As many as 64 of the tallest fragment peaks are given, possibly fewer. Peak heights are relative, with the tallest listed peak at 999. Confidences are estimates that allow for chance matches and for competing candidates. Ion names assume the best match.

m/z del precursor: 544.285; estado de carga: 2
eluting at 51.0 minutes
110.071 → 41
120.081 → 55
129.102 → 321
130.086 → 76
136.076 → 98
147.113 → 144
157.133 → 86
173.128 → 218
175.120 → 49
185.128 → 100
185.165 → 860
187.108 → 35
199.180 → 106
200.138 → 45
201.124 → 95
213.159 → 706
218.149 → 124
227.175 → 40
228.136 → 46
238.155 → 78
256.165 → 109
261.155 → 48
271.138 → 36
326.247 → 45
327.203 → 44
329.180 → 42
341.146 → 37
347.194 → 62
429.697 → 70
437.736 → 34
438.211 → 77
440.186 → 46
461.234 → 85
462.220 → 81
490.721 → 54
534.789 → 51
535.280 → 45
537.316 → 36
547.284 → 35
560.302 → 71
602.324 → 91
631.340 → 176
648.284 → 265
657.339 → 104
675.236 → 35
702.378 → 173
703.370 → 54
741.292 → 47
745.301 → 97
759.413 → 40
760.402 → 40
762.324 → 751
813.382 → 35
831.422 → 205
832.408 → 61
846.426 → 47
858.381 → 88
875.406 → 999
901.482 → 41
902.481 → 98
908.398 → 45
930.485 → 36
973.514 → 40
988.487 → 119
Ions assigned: y8 = 875.406 | a2 = 185.165 | y7 = 762.324 | b2 = 213.159 | y1-18 = 129.102 | y6 = 648.284 | y1 = 147.113 | y2 = 218.149 | y9 = 988.487 | LI-28 internal = 199.180 | y7-17 = 745.301 | y2-17 = 201.124 | y8-17 = 858.381 | y4 = 462.220 | y8^2 = 438.211 | y1-17 = 130.086 | y8-17^2 = 429.697 | y3 = 347.194 | IN internal = 228.136 | precursor-18^2 = 535.280 | y2-18 = 200.138 | b3 = 326.247 | y3-18 = 329.180 | LI internal = 227.175
Matches:
1. VLINGEDEAK | almost certain, 99%
PTMs: none
Calculated mass: 1086.5557 Da
Explained intensity: 65%
Bond coverage: 8 of 9
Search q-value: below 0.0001
Precursor neutral mass: 1086.555 Da
Order not shown by the fragments: G5-E6

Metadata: The protease here was trypsin. Mass spectrometer used: Orbitrap Fusion.